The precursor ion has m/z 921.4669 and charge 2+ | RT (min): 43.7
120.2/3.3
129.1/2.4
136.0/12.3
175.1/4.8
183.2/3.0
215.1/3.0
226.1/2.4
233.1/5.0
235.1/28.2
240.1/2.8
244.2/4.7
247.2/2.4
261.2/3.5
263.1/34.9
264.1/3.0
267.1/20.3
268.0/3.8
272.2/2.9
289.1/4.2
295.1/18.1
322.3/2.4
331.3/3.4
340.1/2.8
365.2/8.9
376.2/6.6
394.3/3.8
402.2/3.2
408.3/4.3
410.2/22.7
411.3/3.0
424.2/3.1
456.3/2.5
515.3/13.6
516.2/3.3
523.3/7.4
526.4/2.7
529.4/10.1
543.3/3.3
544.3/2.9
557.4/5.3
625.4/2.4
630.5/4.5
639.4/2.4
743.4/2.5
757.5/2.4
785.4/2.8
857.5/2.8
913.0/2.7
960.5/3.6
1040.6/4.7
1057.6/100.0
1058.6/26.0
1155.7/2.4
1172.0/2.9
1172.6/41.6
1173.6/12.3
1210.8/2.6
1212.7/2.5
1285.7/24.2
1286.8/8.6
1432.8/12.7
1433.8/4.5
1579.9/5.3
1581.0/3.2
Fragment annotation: y1 at 175.1 | y2 at 289.1 | y3 at 402.2 | y4 at 515.3 | y5 at 630.5 | y6 at 743.4 | y7 at 857.5 | y8 at 960.5 | y9 at 1057.6 | y10 at 1172.6 | y11 at 1285.7 | y12 at 1432.8 | y13 at 1579.9 | b2 at 263.1 | b3 at 410.2 | b4 at 557.4 | b6 at 785.4 | b10 at 1212.7 | y2-NH3 at 272.2 | y9-NH3 at 1040.6 | y10-NH3 at 1155.7 | a2 at 235.1 | a6 at 757.5 | y9^2+ or a4 at 529.4 | immonium F at 120.2 | b3 13C at 411.3 | y4 13C at 516.2 | y9 13C at 1058.6 | y10 13C at 1173.6 | y11 13C at 1286.8 | y12 13C at 1433.8 | y13 13C at 1581.0
Ranking: {"YVFFLDPCNLDLINR": 0.99}
Modified residues: none; Theoretical neutral mass: 1840.9182 Da; Precursor error: +0.6 ppm; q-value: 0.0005; Source protein: Choline transporter-like protein 1 (Slc44a1, Q6X893); Residues: 90-104; Order taken from the database: Y1-V2

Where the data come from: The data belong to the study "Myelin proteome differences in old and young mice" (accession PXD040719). The sample derives from Mus musculus. Sample details: strain: C57BL/6J; material: sciatic nerve myelin fraction (pooled nerves); extract: myelin isolated by sucrose gradient ultracentrifugation. Proteins were proteolysed with trypsin. The instrument in this experiment was Orbitrap Fusion Lumos; ions were fragmented by HCD. Fragments were measured at unit resolution, so match them within 0.5 m/z.